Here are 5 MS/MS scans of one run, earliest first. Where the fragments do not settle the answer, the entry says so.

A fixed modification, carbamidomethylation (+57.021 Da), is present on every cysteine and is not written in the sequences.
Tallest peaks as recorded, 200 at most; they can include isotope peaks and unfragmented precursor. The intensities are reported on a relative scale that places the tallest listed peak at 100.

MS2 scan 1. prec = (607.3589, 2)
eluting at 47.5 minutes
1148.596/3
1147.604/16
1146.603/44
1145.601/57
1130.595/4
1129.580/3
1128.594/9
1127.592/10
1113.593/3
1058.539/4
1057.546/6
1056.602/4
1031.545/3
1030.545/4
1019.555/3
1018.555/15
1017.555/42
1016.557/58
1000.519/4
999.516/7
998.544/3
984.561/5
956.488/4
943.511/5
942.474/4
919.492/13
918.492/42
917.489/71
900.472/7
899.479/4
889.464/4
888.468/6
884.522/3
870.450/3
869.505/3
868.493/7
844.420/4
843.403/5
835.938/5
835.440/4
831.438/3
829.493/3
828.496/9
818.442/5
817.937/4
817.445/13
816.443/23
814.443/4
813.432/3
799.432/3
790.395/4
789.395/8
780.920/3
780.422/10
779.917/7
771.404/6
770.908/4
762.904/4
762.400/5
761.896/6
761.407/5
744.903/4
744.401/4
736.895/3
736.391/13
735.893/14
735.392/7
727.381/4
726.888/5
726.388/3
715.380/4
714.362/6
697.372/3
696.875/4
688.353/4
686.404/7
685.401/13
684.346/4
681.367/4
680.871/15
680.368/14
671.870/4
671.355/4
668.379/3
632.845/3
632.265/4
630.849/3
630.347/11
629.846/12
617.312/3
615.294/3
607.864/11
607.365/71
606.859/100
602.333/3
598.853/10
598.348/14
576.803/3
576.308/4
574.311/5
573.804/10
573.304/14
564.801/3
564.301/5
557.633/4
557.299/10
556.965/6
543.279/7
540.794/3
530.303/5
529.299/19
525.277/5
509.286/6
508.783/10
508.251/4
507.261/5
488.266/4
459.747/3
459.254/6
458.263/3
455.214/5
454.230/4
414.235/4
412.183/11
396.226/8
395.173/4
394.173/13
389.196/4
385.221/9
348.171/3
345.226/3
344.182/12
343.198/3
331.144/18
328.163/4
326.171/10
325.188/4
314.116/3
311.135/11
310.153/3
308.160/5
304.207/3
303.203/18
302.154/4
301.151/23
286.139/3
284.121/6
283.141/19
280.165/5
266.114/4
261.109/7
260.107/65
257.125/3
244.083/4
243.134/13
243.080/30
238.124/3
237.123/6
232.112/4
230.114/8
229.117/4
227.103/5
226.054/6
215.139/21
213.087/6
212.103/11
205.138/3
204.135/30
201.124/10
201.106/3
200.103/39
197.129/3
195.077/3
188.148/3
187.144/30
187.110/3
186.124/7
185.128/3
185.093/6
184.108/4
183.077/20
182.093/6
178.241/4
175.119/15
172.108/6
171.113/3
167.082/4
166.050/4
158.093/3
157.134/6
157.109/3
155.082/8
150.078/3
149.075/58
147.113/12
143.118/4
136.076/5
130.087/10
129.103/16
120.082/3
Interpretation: RLDILAGEVAR via the M+1 peak
Confidence: 0.30
Lower-ranked matches: anything else [0.70]
Peak identities: 157.11 is y1-H2O, 158.09 is y1-NH3, 175.12 is y1, 345.23 is y3, 385.22 is b3, 598.35 is precursor-NH3²⁺, 598.85 is precursor-NH3²⁺ M+1, 602.33 is y6, 606.86 is precursor²⁺, 607.37 is precursor²⁺ M+1, 607.86 is precursor²⁺ M+2, 828.50 is y8, 829.49 is y8 M+1, 868.49 is b8, 1056.60 is y10

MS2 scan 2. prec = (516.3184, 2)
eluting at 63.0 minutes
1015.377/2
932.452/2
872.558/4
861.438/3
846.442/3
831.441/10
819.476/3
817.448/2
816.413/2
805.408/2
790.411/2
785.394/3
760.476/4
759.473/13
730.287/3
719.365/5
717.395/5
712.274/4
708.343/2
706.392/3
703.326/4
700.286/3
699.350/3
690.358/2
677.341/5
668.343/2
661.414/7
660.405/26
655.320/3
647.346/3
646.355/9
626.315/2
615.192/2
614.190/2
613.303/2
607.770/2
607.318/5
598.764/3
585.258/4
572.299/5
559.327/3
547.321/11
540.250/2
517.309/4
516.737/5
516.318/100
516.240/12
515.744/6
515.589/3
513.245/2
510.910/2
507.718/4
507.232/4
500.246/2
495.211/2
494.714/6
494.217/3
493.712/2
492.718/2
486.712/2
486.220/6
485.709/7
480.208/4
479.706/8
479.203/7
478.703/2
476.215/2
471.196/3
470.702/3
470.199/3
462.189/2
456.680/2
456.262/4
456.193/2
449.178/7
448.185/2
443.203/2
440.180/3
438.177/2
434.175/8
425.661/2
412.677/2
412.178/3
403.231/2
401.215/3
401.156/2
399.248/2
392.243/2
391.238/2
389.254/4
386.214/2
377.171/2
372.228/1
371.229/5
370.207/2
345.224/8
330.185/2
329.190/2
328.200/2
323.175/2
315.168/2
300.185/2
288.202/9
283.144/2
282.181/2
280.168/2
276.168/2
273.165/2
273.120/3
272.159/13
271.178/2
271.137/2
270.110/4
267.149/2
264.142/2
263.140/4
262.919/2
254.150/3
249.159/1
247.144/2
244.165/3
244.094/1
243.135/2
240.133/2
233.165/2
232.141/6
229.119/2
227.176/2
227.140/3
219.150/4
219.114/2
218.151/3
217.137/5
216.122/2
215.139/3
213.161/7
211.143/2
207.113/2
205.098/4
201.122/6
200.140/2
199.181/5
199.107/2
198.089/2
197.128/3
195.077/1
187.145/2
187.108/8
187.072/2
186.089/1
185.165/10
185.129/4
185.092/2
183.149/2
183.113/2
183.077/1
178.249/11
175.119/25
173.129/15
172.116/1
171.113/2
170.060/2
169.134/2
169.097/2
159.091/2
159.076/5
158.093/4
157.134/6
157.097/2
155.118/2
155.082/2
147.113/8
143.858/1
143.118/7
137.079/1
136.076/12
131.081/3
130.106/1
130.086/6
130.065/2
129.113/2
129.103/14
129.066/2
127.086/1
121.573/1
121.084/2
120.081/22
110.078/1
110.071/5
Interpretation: SALVLSLATR via the M+1 peak
Confidence: 0.99
PTMs: none
Order not shown by the fragments: S1-A2, S6-A8
Peak identities: 129.11 is R immonium, 131.08 is a2, 158.09 is y1-NH3, 159.08 is b2, 175.12 is y1, 244.17 is a3, 254.15 is b3-H2O, 272.16 is b3, 273.17 is b3 M+1, 276.17 is y2, 329.19 is y3-H2O, 371.23 is b4, 547.32 is y5, 660.41 is y6, 661.41 is y6 M+1, 759.47 is y7, 760.48 is y7 M+1, 872.56 is y8

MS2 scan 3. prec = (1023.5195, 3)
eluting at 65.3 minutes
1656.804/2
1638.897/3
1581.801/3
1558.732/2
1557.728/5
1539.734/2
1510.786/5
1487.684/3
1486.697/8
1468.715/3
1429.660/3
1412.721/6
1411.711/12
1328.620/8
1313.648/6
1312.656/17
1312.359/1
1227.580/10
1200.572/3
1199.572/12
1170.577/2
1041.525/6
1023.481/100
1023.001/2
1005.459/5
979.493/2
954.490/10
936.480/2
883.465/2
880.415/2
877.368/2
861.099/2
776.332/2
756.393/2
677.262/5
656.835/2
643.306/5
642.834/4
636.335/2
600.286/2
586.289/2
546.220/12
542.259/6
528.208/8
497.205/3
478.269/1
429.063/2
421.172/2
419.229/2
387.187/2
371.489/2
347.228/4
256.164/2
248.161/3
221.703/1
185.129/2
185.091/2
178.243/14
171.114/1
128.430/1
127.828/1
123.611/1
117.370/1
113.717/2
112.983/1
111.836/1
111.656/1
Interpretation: LAAYLVDHGSDGLVVAGTTGESPTLTHEEK via the M+1 peak
Confidence: 0.99
PTMs: none
Order not shown by the fragments: L1-A2, L5-H8, G9-G12, P23-T24, H27-K30
Peak identities: 171.11 is GL internal, 185.09 is SP internal, 185.13 is b2, 256.16 is b3, 387.19 is y3-H2O, 419.23 is b4, 542.26 is y4, 600.29 is b12²⁺, 643.31 is y5, 656.84 is b13²⁺, 756.39 is y6, 883.47 is b8, 936.48 is y8-H2O, 954.49 is y8, 1041.53 is y9, 1170.58 is y10, 1199.57 is b12, 1200.57 is b12 M+1, 1227.58 is y11, 1312.66 is b13, 1313.65 is b13 M+1, 1328.62 is y12, 1411.71 is b14, 1412.72 is b14 M+1, 1429.66 is y13, 1468.72 is y14-H2O, 1486.70 is y14, 1510.79 is b15, 1539.73 is y15-H2O, 1557.73 is y15, 1558.73 is y15 M+1, 1581.80 is b16, 1656.80 is y16

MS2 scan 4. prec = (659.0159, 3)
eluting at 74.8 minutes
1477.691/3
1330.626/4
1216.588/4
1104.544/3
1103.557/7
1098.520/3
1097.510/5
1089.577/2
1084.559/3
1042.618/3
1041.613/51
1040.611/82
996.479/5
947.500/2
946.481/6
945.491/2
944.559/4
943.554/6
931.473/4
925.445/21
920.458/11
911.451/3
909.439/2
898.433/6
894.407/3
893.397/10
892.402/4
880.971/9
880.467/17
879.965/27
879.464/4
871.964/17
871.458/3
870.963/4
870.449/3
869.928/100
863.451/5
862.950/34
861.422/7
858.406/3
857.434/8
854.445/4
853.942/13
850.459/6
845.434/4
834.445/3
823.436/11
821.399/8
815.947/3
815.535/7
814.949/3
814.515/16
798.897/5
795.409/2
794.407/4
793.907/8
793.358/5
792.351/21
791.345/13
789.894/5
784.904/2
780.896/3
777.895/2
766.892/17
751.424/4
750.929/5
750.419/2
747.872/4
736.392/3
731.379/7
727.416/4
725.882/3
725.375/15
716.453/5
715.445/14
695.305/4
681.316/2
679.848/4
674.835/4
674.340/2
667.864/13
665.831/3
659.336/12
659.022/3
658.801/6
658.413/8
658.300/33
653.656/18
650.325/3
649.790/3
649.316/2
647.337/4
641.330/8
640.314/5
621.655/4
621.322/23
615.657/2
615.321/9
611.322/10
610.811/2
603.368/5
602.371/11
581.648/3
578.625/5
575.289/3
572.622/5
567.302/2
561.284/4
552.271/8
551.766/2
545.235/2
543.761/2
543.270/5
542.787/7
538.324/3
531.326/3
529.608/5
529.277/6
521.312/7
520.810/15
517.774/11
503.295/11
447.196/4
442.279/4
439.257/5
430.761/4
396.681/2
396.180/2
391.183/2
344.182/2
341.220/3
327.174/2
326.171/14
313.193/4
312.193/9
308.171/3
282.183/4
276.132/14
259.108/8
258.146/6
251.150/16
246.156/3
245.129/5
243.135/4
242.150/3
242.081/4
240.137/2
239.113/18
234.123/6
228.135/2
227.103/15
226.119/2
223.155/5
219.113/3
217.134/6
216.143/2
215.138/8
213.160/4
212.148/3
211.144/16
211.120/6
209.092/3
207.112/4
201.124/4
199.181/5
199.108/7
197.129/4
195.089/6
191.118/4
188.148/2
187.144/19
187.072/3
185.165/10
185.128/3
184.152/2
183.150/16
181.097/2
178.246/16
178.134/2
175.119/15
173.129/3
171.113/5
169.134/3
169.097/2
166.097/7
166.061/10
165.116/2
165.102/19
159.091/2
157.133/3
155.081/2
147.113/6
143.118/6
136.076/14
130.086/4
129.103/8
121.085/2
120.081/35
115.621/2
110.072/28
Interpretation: no confident match

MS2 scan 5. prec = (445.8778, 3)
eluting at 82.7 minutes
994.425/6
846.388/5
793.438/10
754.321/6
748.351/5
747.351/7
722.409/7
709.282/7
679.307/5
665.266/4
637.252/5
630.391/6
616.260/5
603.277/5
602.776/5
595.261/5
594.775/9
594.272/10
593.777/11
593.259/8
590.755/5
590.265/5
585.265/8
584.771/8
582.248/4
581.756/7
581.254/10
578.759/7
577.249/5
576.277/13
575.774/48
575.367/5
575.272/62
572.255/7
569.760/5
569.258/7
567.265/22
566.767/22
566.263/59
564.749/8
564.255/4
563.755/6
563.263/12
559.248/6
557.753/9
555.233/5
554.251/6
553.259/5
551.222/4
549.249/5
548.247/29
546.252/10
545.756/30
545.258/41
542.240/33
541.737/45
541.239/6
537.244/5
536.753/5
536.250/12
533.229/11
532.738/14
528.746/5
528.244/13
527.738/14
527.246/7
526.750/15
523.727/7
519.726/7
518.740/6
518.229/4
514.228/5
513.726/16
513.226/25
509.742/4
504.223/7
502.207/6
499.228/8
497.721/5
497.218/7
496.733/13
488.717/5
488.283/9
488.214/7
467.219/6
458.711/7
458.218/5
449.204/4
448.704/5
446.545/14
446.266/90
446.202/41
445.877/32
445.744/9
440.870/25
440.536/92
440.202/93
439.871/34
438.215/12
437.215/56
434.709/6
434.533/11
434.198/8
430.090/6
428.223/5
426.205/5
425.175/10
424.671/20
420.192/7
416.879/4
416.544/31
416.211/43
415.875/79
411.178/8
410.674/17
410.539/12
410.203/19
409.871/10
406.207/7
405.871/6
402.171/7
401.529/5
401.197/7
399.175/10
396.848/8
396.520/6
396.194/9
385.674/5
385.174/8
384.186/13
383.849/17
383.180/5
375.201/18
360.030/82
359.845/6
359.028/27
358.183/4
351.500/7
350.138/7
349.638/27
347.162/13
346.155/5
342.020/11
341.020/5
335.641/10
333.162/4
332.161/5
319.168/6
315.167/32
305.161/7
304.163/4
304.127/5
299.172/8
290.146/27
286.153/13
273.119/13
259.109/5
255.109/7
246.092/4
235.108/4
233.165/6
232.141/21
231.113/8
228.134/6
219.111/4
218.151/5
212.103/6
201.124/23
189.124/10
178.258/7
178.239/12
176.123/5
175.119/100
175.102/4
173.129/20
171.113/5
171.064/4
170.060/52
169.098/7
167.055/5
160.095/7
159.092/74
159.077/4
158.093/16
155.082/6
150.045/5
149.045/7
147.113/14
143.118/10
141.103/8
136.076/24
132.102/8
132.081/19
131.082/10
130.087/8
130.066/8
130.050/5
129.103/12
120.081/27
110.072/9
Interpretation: WPHLFELAER with a calcium ion in place of two protons (+37.947 Da) (unlocalised)
Confidence: 0.90
Peak identities: 110.07 is H immonium, 120.08 is F immonium, 158.09 is y1-NH3, 159.09 is W immonium, 160.10 is W immonium M+1, 175.12 is y1, 176.12 is y1 M+1, 286.15 is y2-H2O, 304.16 is y2, 351.50 is y8³⁺, 375.20 is y3, 383.85 is y9³⁺, 384.19 is y9³⁺ M+1, 424.67 is b6²⁺, 425.18 is b6²⁺ M+1, 439.87 is precursor-H2O³⁺, 440.20 is precursor-NH3³⁺, 440.54 is precursor-NH3³⁺ M+1, 440.87 is precursor-NH3³⁺ M+2, 445.88 is precursor³⁺, 458.22 is y7²⁺, 488.28 is y4, 518.23 is y8-NH3²⁺, 526.75 is y8²⁺, 566.26 is y9-H2O²⁺, 566.77 is y9-H2O²⁺ M+1, 567.27 is y9-H2O²⁺ M+2, 572.26 is b9-H2O²⁺, 575.27 is y9²⁺, 575.77 is y9²⁺ M+1, 576.28 is y9²⁺ M+2, 581.25 is b9²⁺, 581.76 is b9²⁺ M+1, 637.25 is y5-H2O

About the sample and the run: The analysed material came from Moorella thermoacetica ATCC 39073. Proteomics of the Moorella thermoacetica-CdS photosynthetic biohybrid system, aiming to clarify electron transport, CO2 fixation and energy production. Proteins extracted with 1% SDS and 8 M urea, sonicated, trypsin digested, C18 spin column cleanup; EASY-nano-LC 1200 coupled to Orbitrap Fusion Lumos, DDA, label-free. Recorded for this sample: strain: ATCC 39073. Peptides were produced with trypsin as the protease. Tandem mass spectra were obtained on Orbitrap Fusion Lumos by means of HCD fragmentation.